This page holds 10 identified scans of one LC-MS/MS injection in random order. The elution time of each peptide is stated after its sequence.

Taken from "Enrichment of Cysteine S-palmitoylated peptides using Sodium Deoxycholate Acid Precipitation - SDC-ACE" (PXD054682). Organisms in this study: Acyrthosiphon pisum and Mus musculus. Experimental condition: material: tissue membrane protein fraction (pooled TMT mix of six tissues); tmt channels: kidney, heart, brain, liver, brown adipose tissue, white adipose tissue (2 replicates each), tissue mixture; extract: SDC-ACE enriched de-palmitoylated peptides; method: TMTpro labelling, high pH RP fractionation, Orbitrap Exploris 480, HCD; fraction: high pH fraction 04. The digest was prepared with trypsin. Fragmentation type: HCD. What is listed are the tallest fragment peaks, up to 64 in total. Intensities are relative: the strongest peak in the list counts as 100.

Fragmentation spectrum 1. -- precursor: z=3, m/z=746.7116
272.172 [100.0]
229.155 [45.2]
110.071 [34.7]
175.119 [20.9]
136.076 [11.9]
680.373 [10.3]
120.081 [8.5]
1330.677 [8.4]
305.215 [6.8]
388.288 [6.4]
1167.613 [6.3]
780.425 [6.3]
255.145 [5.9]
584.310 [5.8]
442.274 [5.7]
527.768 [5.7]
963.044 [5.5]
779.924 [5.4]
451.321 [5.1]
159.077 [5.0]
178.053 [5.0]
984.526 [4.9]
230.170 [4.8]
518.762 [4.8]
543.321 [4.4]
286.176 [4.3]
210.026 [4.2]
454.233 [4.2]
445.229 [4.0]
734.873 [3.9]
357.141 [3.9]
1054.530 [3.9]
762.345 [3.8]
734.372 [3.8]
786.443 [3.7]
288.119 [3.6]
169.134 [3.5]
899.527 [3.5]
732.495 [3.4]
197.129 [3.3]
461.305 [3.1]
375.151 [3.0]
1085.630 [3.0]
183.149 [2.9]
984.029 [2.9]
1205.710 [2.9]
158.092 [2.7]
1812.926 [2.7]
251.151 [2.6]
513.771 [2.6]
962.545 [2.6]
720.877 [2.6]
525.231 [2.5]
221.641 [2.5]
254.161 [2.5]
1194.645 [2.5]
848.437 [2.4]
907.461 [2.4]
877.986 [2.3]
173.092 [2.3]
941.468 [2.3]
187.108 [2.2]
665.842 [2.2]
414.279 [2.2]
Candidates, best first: {"(tmtpro)-HTYGGSFLYHLNEGEPL": 0.99}
Interpreted peaks: 110.071 H immonium, 120.081 F immonium, 136.076 Y immonium, 221.641 b1++, 229.155 y2, 305.215 cleaved tag, 414.279 a1, 442.274 b1, 445.229 b6-H2O++, 454.233 b6++, 518.762 b7-H2O++, 527.768 b7++, 543.321 b2, 584.310 b8++, 665.842 b9++, 734.372 b10++, 734.873 b10++ iso1, 907.461 b6, 1054.530 b7, 1167.613 b8, 1330.677 b9
tR = 76.1 min

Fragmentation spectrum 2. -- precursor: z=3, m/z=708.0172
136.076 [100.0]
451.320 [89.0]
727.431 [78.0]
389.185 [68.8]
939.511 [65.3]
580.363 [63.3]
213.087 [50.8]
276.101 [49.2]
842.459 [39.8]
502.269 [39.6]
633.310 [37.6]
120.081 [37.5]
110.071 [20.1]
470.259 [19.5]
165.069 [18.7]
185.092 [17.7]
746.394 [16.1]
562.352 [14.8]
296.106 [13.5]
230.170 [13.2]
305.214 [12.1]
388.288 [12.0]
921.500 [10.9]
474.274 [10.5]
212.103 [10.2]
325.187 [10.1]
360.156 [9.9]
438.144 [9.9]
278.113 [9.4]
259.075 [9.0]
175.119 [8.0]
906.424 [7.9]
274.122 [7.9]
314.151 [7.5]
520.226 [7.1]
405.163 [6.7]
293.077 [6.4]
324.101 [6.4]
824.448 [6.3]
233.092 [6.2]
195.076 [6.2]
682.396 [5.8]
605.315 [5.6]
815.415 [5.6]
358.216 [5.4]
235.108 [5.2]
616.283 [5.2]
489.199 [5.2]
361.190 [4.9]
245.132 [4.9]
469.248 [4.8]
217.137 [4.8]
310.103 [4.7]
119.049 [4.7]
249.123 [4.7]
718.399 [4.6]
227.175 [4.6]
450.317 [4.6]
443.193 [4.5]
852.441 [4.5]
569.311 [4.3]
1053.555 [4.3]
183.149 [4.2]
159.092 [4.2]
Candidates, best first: {"M(ox)QLIMLC(cam)YNPDFEK(tmtpro)": 0.99}
Interpreted peaks: 120.081 F immonium, 136.076 Y immonium, 185.092 PD-CO internal, 212.103 b2-CH4SO, 213.087 PD internal, 217.137 IM-CO internal, 227.175 LI internal, 245.132 IM internal, 259.075 b2-NH3, 274.122 LC(cam) internal, 276.101 b2, 278.113 YN internal, 296.106 C(cam)Y-CO internal, 305.214 cleaved tag, 324.101 C(cam)Y internal, 325.187 b3-CH4SO, 358.216 LIM internal, 360.156 PDF internal, 361.190 a3, 389.185 b3, 405.163 MLC(cam) internal, 438.144 C(cam)YN internal, 451.320 y1, 470.259 y5++, 474.274 a4, 489.199 PDFE internal, 502.269 b4, 562.352 y2-H2O, 569.311 b5-CH4SO, 580.363 y2, 605.315 a5, 616.283 b5-NH3, 633.310 b5, 682.396 b6-CH4SO, 718.399 a6, 727.431 y3, 746.394 b6, 824.448 y4-H2O, 842.459 y4, 906.424 b7, 921.500 y5-H2O, 939.511 y5, 1053.555 y6
tR = 84.1 min

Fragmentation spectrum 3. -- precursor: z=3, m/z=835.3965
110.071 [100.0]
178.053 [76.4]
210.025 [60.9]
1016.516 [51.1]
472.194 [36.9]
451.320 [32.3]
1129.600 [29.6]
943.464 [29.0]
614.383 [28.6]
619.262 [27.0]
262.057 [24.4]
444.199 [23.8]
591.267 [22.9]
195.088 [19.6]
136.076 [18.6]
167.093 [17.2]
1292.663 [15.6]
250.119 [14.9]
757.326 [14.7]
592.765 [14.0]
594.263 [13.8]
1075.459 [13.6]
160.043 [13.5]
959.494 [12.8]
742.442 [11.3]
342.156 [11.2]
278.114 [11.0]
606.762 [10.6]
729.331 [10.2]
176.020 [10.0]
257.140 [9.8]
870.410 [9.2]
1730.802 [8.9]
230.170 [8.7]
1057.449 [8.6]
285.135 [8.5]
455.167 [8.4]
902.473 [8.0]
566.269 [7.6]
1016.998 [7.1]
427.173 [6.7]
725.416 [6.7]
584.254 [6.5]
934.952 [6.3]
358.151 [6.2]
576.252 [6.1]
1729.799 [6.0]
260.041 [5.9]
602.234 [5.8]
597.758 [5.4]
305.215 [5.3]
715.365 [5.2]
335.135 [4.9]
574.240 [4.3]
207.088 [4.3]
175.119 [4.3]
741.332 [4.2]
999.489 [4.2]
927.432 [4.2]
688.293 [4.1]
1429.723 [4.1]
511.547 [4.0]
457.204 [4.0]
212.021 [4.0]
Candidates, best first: {"NYGHFPGTNSHYLGGC(cam)QYK(tmtpro)": 0.99}
Interpreted peaks: 110.071 H immonium, 136.076 Y immonium, 167.093 GH-CO internal, 195.088 GH internal, 250.119 a2, 257.140 HF-CO internal, 278.114 b2, 285.135 HF internal, 305.215 cleaved tag, 335.135 b3, 342.156 GHF internal, 358.151 YGH internal, 444.199 a4, 451.320 y1, 455.167 b4-NH3, 457.204 PGTNS internal, 472.194 b4, 591.267 a5, 594.263 PGTNSH internal, 597.758 b11-H2O++, 602.234 b5-NH3, 606.762 b11++, 614.383 y2, 619.262 b5, 688.293 b12++, 715.365 y9++, 725.416 y3-NH3, 742.442 y3, 902.473 y4, 934.952 y14-NH3++, 943.464 y14++, 959.494 y5, 999.489 y6-NH3, 1016.516 y6, 1016.998 y15++, 1057.449 b10-H2O, 1075.459 b10, 1129.600 y7, 1292.663 y8, 1429.723 y9
tR = 53.3 min

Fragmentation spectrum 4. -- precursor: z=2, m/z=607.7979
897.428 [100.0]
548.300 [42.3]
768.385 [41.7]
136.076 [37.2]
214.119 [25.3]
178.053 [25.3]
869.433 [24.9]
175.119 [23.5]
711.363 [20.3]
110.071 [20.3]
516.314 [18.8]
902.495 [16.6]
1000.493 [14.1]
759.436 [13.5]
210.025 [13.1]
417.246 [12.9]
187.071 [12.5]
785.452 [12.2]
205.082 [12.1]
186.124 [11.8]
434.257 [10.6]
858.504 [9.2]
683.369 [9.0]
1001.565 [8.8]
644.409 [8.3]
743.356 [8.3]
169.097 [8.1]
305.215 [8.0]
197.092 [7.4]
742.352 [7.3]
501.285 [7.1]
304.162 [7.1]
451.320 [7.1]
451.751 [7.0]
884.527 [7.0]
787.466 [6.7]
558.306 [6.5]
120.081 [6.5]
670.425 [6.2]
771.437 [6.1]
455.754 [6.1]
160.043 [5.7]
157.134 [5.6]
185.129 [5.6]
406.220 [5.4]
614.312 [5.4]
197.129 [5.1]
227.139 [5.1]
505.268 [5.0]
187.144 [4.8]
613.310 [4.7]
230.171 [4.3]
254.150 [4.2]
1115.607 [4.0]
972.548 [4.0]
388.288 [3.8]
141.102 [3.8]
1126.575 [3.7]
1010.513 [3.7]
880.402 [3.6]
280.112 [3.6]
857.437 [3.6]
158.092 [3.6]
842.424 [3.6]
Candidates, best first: {"(tmtpro)-ENYGELAD": 0.98}
Interpreted peaks: 136.076 Y immonium, 187.071 y2-H2O, 205.082 y2, 305.215 cleaved tag, 434.257 b1, 548.300 b2, 683.369 a3, 711.363 b3, 768.385 b4, 869.433 a5, 880.402 b5-NH3, 897.428 b5, 1010.513 b6
tR = 54.5 min

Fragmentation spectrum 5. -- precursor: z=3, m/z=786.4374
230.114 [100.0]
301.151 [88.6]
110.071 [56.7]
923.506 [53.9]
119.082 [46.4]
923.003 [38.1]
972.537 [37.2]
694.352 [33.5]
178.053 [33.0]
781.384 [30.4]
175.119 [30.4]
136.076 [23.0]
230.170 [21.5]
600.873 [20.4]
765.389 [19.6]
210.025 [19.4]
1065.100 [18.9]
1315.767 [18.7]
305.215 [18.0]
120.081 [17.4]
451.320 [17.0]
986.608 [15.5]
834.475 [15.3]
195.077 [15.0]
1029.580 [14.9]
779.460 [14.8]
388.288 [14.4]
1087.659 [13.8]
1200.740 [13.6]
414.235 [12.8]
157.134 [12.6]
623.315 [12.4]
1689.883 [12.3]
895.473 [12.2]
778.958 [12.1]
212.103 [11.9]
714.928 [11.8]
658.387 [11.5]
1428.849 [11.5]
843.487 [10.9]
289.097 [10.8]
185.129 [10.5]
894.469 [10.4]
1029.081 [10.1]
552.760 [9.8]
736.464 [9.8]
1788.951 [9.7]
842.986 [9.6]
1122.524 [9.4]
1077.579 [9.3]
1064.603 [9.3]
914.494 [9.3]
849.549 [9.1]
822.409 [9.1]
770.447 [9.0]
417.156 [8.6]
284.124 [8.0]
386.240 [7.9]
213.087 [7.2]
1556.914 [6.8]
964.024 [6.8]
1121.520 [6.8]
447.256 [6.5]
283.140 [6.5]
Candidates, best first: {"TQAIVC(cam)QQLDLTHLK(tmtpro)ER": 0.99}
Interpreted peaks: 110.071 H immonium, 157.134 AI-CO internal, 175.119 y1, 185.129 AI internal, 212.103 b2-H2O, 213.087 b2-NH3, 230.114 b2, 283.140 b3-H2O, 284.124 b3-NH3, 289.097 C(cam)Q internal, 301.151 b3, 305.215 cleaved tag, 386.240 a4, 414.235 b4, 417.156 C(cam)QQ internal, 600.873 y7++, 658.387 y8++, 714.928 y9++, 736.464 y3, 770.447 y10-NH3++, 778.958 y10++, 779.460 y10++ iso1, 834.475 y11-NH3++, 842.986 y11++, 843.487 y11++ iso1, 849.549 y4, 914.494 y12-NH3++, 923.003 y12++, 923.506 y12++ iso1, 964.024 y13-NH3++, 972.537 y13++, 986.608 y5, 1029.081 y14++, 1029.580 y14++ iso1, 1064.603 y15++, 1065.100 y15++ iso1, 1087.659 y6, 1200.740 y7, 1315.767 y8, 1428.849 y9, 1556.914 y10
tR = 66.8 min

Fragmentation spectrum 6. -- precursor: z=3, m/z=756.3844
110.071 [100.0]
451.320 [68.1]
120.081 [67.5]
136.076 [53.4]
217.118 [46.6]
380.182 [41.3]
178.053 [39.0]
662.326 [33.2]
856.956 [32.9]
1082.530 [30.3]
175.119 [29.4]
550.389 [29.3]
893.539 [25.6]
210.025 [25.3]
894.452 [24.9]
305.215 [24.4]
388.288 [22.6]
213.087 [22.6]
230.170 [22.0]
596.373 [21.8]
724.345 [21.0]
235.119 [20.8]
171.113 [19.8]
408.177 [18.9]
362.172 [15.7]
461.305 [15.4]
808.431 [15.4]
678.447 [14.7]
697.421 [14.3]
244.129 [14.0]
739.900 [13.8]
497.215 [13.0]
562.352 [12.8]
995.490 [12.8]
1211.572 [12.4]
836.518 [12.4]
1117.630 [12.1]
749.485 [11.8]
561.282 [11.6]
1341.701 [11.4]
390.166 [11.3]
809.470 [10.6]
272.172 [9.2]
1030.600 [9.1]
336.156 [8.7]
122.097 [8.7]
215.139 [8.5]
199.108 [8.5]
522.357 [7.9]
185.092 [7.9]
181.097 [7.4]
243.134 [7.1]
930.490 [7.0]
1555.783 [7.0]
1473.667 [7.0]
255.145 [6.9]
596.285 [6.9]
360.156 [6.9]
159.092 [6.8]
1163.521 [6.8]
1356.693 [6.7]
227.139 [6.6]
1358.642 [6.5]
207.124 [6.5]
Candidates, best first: {"YK(tmtpro)TPDFESTGLYSAMPR": 0.99}
Interpreted peaks: 120.081 F immonium, 136.076 Y immonium, 175.119 y1, 255.145 y2-NH3, 272.172 y2, 305.215 cleaved tag, 360.156 PDF internal, 561.282 y5, 596.373 b2, 697.421 b3, 724.345 y6, 894.452 y8, 995.490 y9, 1082.530 y10, 1211.572 y11, 1358.642 y12, 1473.667 y13
tR = 71.1 min

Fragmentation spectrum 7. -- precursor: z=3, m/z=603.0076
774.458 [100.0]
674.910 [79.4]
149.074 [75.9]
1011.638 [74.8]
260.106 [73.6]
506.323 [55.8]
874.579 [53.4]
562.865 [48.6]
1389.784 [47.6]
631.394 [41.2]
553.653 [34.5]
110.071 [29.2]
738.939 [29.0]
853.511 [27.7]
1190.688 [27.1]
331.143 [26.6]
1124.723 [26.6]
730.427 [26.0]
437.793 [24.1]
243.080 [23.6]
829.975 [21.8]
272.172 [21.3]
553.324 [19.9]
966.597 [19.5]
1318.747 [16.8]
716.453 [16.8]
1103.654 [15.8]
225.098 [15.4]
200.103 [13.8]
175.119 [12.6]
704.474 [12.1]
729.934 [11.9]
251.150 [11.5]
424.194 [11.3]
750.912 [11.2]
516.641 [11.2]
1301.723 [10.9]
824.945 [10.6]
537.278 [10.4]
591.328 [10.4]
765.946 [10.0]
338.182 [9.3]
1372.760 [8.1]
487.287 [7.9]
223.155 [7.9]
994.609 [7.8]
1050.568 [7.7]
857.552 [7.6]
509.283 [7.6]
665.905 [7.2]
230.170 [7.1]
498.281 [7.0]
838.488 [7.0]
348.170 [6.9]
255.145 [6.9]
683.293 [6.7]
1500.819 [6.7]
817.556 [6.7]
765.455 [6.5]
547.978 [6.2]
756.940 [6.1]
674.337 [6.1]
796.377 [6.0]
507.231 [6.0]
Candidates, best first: {"MQAQSHLHGIK(tmtpro)PR": 0.99}
Interpreted peaks: 110.071 H immonium, 175.119 y1, 200.103 QA internal, 223.155 HL-CO internal, 225.098 SH internal, 243.080 b2-NH3, 251.150 HL internal, 255.145 y2-NH3, 260.106 b2, 272.172 y2, 331.143 b3, 338.182 SHL internal, 424.194 AQSH internal, 437.793 y5++, 506.323 y6++, 516.641 y11+++, 562.865 y7++, 631.394 y8++, 665.905 y9-H2O++, 674.910 y9++, 683.293 b6, 704.474 y3, 729.934 y10-H2O++, 730.427 y10-NH3++, 738.939 y10++, 765.455 y11-H2O++, 765.946 y11-NH3++, 774.458 y11++, 796.377 b7, 817.556 y4, 829.975 y12-NH3++, 838.488 y12++, 857.552 y5-NH3, 874.579 y5, 994.609 y6-NH3, 1011.638 y6, 1124.723 y7
tR = 35.5 min

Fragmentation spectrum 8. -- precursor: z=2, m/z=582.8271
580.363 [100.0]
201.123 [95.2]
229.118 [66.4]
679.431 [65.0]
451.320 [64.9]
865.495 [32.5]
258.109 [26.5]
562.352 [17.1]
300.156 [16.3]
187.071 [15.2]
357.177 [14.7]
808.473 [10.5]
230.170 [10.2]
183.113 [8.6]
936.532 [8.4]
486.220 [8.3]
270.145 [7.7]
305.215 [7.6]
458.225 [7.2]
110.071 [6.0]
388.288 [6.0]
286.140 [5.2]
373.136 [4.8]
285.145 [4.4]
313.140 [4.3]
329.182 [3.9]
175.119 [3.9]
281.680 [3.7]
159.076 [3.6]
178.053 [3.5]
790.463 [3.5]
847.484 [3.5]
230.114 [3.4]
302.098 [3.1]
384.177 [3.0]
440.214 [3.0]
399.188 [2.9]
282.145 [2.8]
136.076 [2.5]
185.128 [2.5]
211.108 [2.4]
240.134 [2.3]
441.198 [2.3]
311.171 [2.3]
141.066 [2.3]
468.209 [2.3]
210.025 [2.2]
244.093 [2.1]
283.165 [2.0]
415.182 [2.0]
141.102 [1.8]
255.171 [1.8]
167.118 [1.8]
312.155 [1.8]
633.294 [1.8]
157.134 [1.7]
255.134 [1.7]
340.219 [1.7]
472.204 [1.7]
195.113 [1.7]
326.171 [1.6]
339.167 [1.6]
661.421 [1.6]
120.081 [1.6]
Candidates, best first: {"DLAGEVEK(tmtpro)": 0.99}
Interpreted peaks: 157.134 LA-CO internal, 159.076 GE-CO internal, 185.128 LA internal, 187.071 GE internal, 201.123 a2, 211.108 b2-H2O, 229.118 b2, 258.109 AGE internal, 282.145 b3-H2O, 286.140 GEV internal, 300.156 b3, 305.215 cleaved tag, 329.182 a4, 339.167 b4-H2O, 357.177 b4, 415.182 GEVE internal, 451.320 y1, 458.225 a5, 468.209 b5-H2O, 486.220 b5, 562.352 y2-H2O, 580.363 y2, 661.421 y3-H2O, 679.431 y3, 790.463 y4-H2O, 808.473 y4, 847.484 y5-H2O, 865.495 y5, 936.532 y6
tR = 51.0 min

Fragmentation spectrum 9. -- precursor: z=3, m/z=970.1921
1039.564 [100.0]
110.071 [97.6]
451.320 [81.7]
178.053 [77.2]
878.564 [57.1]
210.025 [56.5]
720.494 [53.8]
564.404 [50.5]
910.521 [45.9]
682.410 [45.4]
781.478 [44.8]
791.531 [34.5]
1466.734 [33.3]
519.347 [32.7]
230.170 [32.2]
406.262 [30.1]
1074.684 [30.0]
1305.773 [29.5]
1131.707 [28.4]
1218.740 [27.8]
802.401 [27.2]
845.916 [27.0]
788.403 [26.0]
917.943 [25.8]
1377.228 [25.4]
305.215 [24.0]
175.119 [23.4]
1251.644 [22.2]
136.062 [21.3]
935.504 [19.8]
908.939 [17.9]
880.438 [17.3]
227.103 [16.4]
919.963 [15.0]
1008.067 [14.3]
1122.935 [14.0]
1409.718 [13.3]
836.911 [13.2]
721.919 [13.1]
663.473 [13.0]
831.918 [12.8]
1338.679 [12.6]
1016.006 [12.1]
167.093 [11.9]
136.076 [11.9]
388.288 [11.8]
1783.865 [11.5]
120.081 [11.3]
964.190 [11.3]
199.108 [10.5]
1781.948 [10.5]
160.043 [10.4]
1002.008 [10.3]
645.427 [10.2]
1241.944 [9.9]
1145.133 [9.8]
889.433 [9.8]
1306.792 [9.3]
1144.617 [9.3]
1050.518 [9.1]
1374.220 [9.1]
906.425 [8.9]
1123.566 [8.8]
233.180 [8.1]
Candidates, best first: {"(tmtpro)-TIYVEEPDSAGHSSGPVSAGVIK(tmtpro)": 0.99}
Interpreted peaks: 110.071 H immonium, 136.076 Y immonium, 199.108 EP-CO internal, 227.103 EP internal, 305.215 cleaved tag, 406.262 b1, 451.320 y1, 519.347 b2, 564.404 y2, 663.473 y3, 682.410 b3, 720.494 y4, 721.919 y12++, 781.478 b4, 791.531 y5, 802.401 b12++, 836.911 b13-H2O++, 845.916 b13++, 878.564 y6, 889.433 b14++, 908.939 b15-H2O++, 910.521 b5, 917.943 b15++, 935.504 y17++, 964.190 parent-H2O+++, 1016.006 b17++, 1039.564 b6, 1050.518 b18-H2O++, 1074.684 y8, 1131.707 y9, 1218.740 y10, 1251.644 b8, 1305.773 y11, 1338.679 b9, 1409.718 b10, 1466.734 b11
tR = 70.0 min

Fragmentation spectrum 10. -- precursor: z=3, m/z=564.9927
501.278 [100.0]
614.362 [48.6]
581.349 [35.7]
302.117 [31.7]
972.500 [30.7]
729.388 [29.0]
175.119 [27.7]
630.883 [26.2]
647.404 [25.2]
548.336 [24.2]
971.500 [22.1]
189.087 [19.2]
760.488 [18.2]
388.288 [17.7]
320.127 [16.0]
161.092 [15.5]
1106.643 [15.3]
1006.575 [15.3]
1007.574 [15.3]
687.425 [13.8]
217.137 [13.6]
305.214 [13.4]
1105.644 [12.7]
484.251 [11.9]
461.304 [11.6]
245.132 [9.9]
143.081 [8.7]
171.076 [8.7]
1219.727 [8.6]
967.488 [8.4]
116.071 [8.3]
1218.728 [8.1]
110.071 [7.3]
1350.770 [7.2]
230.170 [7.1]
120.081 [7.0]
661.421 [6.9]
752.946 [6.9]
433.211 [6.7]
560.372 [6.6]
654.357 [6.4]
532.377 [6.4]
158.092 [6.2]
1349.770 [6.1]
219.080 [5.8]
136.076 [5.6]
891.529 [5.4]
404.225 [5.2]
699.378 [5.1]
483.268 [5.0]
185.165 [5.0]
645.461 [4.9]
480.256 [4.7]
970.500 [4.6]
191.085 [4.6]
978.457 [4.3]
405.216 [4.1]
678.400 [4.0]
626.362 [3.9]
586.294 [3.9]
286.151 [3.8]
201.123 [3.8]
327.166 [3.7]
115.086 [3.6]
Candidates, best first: {"TSMLVK(tmtpro)DLPTGAR": 0.99}
Interpreted peaks: 158.092 y1-NH3, 161.092 a2, 171.076 b2-H2O, 175.119 y1, 189.087 b2, 191.085 SM-CO internal, 217.137 ML-CO internal, 219.080 SM internal, 245.132 ML internal, 286.151 y3-NH3, 302.117 b3-H2O, 305.214 cleaved tag, 320.127 b3, 327.166 PTGA internal, 404.225 y4, 405.216 a4, 433.211 b4, 483.268 y5-H2O, 484.251 y5-NH3, 501.278 y5, 532.377 VK(tmtpro) internal, 548.336 K(tmtpro)D internal, 581.349 y8++, 614.362 y6, 630.883 y9++, 645.461 LVK(tmtpro) internal, 647.404 VK(tmtpro)D internal, 661.421 K(tmtpro)DL internal, 687.425 y10++, 729.388 y7, 752.946 y11++, 760.488 LVK(tmtpro)D internal
tR = 61.7 min